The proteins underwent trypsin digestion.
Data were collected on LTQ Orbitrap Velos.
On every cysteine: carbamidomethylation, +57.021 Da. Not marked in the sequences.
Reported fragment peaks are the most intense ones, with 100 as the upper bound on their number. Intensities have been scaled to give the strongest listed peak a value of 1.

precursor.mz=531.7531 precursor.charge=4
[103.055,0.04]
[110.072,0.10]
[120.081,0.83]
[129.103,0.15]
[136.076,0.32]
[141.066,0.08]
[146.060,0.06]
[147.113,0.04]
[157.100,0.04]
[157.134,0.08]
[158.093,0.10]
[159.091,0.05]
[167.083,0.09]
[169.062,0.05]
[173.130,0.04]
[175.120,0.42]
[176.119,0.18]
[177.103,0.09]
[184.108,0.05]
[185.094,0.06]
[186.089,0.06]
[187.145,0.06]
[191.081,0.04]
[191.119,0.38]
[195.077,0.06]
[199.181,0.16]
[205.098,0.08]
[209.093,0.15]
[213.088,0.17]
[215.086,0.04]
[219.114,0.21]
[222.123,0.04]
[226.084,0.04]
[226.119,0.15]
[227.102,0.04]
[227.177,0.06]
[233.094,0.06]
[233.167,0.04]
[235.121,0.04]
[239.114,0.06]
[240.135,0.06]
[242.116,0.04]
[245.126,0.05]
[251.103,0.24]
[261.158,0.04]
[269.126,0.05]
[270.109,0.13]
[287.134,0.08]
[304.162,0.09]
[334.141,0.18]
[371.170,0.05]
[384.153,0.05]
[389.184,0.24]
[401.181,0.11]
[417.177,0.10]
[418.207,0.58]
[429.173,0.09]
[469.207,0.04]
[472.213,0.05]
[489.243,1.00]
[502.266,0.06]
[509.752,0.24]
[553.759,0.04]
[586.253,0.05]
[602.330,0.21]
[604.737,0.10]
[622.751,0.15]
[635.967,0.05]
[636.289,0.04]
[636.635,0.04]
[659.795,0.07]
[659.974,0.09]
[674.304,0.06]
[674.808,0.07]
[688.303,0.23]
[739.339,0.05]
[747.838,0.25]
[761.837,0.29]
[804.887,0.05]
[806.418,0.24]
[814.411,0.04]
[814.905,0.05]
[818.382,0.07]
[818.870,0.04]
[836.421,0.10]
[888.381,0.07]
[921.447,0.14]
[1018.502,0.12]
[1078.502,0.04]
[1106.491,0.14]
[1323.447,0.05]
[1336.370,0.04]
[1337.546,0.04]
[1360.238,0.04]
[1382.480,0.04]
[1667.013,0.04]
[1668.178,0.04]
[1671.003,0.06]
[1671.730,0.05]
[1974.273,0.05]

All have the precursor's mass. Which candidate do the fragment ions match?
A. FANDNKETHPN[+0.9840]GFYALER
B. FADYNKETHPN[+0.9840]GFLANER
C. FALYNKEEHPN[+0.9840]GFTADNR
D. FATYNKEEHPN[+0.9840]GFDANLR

Selected: B, FADYNKETHPN[+0.9840]GFLANER. Ion matches (b and y): 5 for A, 20 for B, 3 for C and 3 for D.

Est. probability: 99%
Matched peaks: y1 = 175.120, y2 = 304.162, y3 = 418.207, y4 = 489.243, y4^2 = 245.126, y5 = 602.330, y7 = 806.418, y8 = 921.447, y9 = 1018.502, y9^2 = 509.752, y16^3 = 635.967, b2 = 219.114, b3 = 334.141, b6 = 739.339, b9 = 1106.491, b9^2 = 553.759, b11^2 = 659.795, b12^2 = 688.303, b13^2 = 761.837, b14^2 = 818.382, y1-17 = 158.093, y2-17 = 287.134, y3-17 = 401.181, y4-17 = 472.213, a2 = 191.119, a9 = 1078.502, GF-28 internal = 177.103, PN[+0.9840]-28 internal = 185.094, AN internal = 186.089, GF internal = 205.098, PN[+0.9840] internal = 213.088, HP internal = 235.121, TH internal = 239.114, PN[+0.9840]G internal = 270.109, PN[+0.9840]GF internal = 417.177, Imm-H = 110.072, Imm-F = 120.081, Imm-Y = 136.076